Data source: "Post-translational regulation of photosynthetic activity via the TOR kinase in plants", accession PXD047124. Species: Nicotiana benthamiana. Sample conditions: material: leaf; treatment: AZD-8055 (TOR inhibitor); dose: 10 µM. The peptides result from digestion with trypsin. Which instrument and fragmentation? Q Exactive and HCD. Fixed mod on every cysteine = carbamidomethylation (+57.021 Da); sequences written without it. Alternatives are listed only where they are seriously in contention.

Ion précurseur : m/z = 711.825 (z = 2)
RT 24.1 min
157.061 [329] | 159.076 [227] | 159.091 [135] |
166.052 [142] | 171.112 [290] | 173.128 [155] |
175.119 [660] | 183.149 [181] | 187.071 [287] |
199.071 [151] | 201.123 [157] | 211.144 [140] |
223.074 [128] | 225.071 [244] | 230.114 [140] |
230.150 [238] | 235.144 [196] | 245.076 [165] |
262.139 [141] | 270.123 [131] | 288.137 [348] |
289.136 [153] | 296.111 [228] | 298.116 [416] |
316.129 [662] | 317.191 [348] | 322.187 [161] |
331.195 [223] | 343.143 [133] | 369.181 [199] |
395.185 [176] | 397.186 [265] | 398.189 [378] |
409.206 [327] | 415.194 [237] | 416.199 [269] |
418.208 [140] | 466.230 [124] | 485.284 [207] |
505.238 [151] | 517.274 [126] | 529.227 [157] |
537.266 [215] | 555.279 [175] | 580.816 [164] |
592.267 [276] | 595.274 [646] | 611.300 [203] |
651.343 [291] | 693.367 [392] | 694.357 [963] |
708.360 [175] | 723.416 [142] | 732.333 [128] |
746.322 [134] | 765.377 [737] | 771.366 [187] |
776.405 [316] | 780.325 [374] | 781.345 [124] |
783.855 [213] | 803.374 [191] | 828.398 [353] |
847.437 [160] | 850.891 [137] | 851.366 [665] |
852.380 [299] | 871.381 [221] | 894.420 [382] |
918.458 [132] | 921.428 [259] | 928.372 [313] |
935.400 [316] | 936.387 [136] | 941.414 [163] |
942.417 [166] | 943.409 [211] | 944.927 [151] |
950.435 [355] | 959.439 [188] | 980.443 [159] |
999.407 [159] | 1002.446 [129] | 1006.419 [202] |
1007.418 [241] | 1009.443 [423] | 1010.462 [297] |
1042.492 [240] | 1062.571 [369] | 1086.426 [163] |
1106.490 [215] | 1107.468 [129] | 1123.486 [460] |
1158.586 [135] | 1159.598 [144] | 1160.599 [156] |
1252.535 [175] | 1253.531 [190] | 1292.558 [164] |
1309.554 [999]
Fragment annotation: 262.139: y2 +DK, 409.206: y3 +F, 595.274: y5 +GE, 708.360: y6 +L, 765.377: y7 +G, 894.420: y8 +E, 1009.443: y9 +D, 1123.486: y10 +N, 1252.535: y11 +E, 1309.554: y12 +G, 171.112: b2 +IG, 529.227: b5 +END, 1253.531: y11+i
Match: IGENDEGLGEFDK 0.99
Molecular formula: C60H91N15O25; Monoisotopic mass: 1421.6311 Da; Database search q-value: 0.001; Measured neutral mass: 1421.635 Da